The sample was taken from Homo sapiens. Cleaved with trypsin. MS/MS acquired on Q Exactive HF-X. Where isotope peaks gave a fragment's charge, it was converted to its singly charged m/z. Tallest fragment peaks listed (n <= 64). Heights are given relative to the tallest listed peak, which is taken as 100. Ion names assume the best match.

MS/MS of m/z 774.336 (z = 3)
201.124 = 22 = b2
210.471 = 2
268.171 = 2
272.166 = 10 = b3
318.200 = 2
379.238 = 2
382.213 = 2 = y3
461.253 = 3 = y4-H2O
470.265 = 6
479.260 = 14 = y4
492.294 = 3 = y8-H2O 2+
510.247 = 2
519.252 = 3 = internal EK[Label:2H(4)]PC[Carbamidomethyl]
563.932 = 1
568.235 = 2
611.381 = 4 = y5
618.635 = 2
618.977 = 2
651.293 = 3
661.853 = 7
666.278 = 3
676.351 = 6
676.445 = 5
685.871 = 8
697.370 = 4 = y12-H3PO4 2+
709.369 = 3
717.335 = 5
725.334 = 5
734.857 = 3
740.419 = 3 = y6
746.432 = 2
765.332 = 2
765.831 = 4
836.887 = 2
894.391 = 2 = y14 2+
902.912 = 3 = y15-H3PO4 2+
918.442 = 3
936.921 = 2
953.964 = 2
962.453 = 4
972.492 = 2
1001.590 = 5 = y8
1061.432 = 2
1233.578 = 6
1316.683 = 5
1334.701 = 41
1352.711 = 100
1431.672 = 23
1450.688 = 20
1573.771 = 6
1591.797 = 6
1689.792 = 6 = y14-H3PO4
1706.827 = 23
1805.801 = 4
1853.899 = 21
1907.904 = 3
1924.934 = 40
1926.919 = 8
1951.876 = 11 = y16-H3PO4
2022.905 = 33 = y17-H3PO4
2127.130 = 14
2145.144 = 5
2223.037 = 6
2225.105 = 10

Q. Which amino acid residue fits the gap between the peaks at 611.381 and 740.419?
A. The observed gap, 129.038, agrees with the residue mass of glutamate (E), 129.043.

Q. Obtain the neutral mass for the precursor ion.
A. By the relation M = (m/z − 1.00728) × 3, M is 2319.986 Da.

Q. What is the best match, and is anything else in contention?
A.
1. SLAFDS[Phospho]EHS[Phospho]ADEK[Label:2H(4)]EK[Label:2H(4)]PC[Carbamidomethyl]AK[Label:2H(4)] | 0.99

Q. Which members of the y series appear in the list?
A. y3, y4, y5, y6, y8 and y14.

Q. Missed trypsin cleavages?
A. Zero missed sites.

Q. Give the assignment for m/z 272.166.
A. What appears at m/z 272.166 is b3, namely the first 3 residues (SLA), charge 1+.

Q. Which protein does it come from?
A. Histone-lysine N-methyltransferase, H3 lysine-36 specific (NSD1, Q96L73), residues 478 to 496.